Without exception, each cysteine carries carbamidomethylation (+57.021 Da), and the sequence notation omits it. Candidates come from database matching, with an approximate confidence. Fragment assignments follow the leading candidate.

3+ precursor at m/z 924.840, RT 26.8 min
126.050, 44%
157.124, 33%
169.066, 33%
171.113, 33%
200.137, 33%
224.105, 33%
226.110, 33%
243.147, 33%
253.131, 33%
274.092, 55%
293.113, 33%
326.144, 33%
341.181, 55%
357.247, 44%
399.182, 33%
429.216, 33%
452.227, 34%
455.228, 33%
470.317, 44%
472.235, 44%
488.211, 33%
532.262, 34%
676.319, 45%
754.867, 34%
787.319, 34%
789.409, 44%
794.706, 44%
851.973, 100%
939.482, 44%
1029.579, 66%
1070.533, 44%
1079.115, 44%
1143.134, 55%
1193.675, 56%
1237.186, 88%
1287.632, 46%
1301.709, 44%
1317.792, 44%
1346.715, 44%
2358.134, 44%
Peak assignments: 171.113 is b2 | 357.247 is y3 | 851.973 is y15^2 | 939.482 is b9-H2O | 1029.579 is y18^2 | 1079.115 is y19^2 | 1143.134 is y20^2 | 1193.675 is y21^2 | 1237.186 is y22^2 | 1301.709 is y23^2
Likeliest peptide: VAESTQVLELPFKGDDITM[+15.9949]VLILPK
Est. probability: 90%
Modified residues: oxidation on M19
Molecular formula: C126H210N28O39S
Share of listed intensity explained: 33%
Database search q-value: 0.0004
From protein: Antithrombin-III (SERPINC1, P41361)
Residues: 296-320
Organism: Bos taurus
Neutral mass: 2771.498 Da

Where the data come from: For digestion, trypsin was used. The spectra were recorded on TripleTOF 5600.